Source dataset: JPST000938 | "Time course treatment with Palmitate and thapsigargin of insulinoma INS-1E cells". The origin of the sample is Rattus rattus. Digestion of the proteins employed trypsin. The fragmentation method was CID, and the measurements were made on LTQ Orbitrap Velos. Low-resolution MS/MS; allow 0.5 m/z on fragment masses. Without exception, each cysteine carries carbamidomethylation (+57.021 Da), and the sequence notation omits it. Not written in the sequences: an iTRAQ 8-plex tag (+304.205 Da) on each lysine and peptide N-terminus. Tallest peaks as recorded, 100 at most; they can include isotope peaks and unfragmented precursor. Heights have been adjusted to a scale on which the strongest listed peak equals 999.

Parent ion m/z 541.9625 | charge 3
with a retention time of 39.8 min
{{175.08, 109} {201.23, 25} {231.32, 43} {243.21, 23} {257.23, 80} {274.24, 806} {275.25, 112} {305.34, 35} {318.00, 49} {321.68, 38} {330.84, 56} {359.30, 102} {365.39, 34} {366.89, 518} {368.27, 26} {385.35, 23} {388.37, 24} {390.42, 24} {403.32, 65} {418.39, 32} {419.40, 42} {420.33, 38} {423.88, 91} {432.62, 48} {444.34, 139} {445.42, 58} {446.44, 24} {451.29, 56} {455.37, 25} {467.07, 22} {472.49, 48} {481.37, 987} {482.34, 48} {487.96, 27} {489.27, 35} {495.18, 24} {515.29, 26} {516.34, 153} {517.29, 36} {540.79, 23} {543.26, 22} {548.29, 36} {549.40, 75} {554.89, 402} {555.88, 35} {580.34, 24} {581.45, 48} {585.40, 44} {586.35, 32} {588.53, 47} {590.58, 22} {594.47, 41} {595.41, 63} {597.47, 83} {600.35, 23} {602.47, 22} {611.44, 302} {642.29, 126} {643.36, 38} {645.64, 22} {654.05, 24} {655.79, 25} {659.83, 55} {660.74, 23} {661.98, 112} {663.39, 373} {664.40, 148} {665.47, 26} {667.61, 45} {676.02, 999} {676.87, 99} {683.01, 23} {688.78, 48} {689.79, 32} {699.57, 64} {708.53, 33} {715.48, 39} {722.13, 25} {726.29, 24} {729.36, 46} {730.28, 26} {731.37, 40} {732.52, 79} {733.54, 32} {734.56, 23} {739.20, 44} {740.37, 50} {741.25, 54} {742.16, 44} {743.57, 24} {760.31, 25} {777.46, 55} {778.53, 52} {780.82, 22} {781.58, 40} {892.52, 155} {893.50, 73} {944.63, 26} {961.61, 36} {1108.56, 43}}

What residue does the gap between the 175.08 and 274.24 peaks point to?
Between the peaks lies a gap of 99.16, matching valine (V), for which the residue mass is 99.07.

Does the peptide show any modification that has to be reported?
Negative.

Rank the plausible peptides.
RVGDNDFLEVR
Conf.: 0.99

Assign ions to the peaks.
676.02 b9^2 | 481.37 b6^2 | 274.24 y2 | 366.89 b4^2 | 554.89 b7^2 | 663.39 y5 | 611.44 b8^2 | 892.52 y7 | 516.34 y4 | 664.40 y5 13C | 175.08 y1 | 423.88 b5^2 | 257.23 y2-NH3 | 732.52 b4 | 893.50 y7 13C | 403.32 y3 | 1108.56 b7 | 715.48 b4-NH3 | 961.61 b6 | 517.29 y4 13C | 733.54 b4 13C

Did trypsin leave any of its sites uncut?
After R1; 1 in total.

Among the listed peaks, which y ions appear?
y1, y2, y3, y4, y5 and y7.

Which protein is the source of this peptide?
GTP-binding protein 1 (Gtpbp1, D2XV59, Rattus norvegicus), residues 152 to 162.